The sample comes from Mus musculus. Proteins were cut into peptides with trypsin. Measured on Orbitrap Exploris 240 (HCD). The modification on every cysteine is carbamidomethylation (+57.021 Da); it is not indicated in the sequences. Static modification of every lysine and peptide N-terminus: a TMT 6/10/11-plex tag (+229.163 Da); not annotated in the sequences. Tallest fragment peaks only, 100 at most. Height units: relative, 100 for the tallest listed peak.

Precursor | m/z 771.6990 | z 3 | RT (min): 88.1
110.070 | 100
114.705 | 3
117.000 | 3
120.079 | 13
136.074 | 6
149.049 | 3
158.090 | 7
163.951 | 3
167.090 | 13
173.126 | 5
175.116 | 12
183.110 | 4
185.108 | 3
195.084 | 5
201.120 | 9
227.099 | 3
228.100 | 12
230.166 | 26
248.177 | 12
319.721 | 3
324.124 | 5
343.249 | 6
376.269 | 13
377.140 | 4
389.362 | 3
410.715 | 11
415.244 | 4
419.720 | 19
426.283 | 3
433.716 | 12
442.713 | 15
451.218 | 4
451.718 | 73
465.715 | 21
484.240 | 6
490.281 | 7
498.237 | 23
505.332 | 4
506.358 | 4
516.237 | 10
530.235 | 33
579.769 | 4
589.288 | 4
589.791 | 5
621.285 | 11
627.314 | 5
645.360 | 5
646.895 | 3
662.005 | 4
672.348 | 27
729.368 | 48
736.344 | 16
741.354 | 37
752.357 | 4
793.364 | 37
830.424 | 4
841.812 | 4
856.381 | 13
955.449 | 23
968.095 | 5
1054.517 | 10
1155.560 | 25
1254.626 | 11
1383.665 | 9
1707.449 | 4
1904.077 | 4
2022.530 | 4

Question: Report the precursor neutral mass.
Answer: By the relation M = (m/z − 1.00728) × 3, M is 2312.075 Da.

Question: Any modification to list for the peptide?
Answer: Yes, the peptide carries oxidation on M2.

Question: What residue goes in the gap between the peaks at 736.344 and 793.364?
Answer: A gap of 57.020 fits glycine (G), residue mass 57.021.

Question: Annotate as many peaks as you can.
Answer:
| m/z | ion |
|---|---|
| 175.12 | y1 +R |
| 627.31 | y5 |
| 741.35 | y6 +N |
| 856.38 | y7 +D |
| 955.45 | y8 +V |
| 1054.52 | y9 +V |
| 1155.56 | y10 +T |
| 1254.63 | y11 +V |
| 1383.67 | y12 +E |
| 343.25 | b1 +L |
| 490.28 | b2 +M[Oxidation] |
| 736.34 | b4 +MD |
| 793.36 | b5 +G |
| 465.72 | b6(2+) +H |
| 530.24 | b7(2+) +E |
| 579.77 | b8(2+) +V |
| 158.09 | y1-NH3 |
| 752.36 | y13-NH3(2+) |
| 426.28 | b2-CH4SO |
| 672.35 | b4-CH4SO |
| 729.37 | b5-CH4SO |
| 621.29 | b9-H2O(2+) |
| 167.09 | int(GH-CO) |
| 173.13 | int(VT-CO) |
| 183.11 | int(VT-H2O) |
| 195.08 | int(GH) |
| 201.12 | int(VT) |
| 324.12 | int(GHE) |
| 377.14 | int(DNF) |
| 110.07 | Imm-H |
| 120.08 | Imm-F |
| 230.17 | cleaved tag |

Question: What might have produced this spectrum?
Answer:
1. LM[Oxidation]MDGHEVTVVDNFFTGR, 0.98

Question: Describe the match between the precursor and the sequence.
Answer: The theoretical value, m/z 771.7117, yields a relative error of -16.4 ppm.

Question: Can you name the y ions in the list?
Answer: y1, y5, y6, y7, y8, y9, y10, y11 and y12.

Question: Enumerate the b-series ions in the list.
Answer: b1, b2, b4, b5, b6, b7 and b8.